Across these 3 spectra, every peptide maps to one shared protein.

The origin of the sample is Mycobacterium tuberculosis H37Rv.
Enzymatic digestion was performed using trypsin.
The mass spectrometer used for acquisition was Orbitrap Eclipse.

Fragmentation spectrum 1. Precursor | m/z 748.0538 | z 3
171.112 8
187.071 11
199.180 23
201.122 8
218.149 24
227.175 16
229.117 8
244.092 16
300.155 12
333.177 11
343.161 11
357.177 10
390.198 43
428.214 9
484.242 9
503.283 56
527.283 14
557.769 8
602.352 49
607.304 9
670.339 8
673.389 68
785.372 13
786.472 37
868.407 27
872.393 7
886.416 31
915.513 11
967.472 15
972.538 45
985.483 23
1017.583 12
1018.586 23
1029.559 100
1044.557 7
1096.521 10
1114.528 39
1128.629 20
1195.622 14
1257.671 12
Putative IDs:
* IIAQEDDTVEVGGELAVIGDAK: 99%
Explained peaks: int. AV (171.112) | int. GE (187.071) | a2 (199.180) | y2-NH3 (201.122) | y2 (218.149) | b2 (227.175) | int. VE (229.117) | int. GGE (244.092) | int. GEL (300.155) | y3 (333.177) | int. EVGG (343.161) | int. GGEL (357.177) | y4 (390.198) | y5 (503.283) | y6 (602.352) | b6 (670.339) | y7 (673.389) | b7 (785.372) | y8 (786.472) | b8-H2O (868.407) | b8 (886.416) | y9 (915.513) | b9-H2O (967.472) | y10 (972.538) | b9 (985.483) | y11 (1029.559) | b10-H2O (1096.521) | b10 (1114.528) | y12 (1128.629) | y13 (1257.671)

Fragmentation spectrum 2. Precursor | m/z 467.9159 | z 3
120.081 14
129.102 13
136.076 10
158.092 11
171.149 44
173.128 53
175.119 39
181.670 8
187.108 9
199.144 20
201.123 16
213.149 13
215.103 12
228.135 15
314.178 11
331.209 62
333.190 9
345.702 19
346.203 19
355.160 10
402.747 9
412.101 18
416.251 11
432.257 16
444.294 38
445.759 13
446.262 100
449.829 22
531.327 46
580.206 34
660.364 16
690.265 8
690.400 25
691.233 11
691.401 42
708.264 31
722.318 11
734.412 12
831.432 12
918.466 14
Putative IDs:
* VVVDASGNESIGVR: 99%
Explained peaks: y1-NH3 (158.092) | a2 (171.149) | y1 (175.119) | b2 (199.144) | y3-NH3 (314.178) | y3 (331.209) | y4 (444.294) | y5 (531.327) | y6 (660.364) | y8 (831.432) | y9 (918.466)

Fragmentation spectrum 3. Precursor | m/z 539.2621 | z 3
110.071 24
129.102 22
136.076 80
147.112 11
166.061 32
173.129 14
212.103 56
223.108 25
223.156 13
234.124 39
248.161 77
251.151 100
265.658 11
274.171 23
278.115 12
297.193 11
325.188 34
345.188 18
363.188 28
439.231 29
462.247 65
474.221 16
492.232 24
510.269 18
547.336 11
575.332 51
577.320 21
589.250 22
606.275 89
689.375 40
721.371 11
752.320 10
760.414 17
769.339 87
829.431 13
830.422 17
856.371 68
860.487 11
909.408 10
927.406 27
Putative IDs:
* IHPNINASYNEDTK: 99%
Explained peaks: immonium H (110.071) | y1-H2O (129.102) | immonium Y (136.076) | y1 (147.112) | int. PN (212.103) | a2 (223.156) | y2 (248.161) | b2 (251.151) | int. YN (278.115) | int. PNI (325.188) | b6++ (345.188) | y3 (363.188) | int. PNIN (439.231) | b4 (462.247) | y4-H2O (474.221) | y4 (492.232) | int. PNINA (510.269) | a5 (547.336) | b5 (575.332) | y5-NH3 (589.250) | y5 (606.275) | b6 (689.375) | b7 (760.414) | y6 (769.339) | b8-H2O (829.431) | b8-NH3 (830.422) | y7 (856.371) | y8 (927.406)

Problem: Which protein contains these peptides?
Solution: Dihydrolipoyllysine-residue acetyltransferase component of pyruvate dehydrogenase complex (dlaT, P9WIS7).

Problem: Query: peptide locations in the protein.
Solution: IIAQEDDTVEVGGELAVIGDAK (59-80), IHPNINASYNEDTK (388-401), VVVDASGNESIGVR (499-512).

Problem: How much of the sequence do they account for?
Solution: The peptides cover 50 of the 553 residues, i.e. 9%.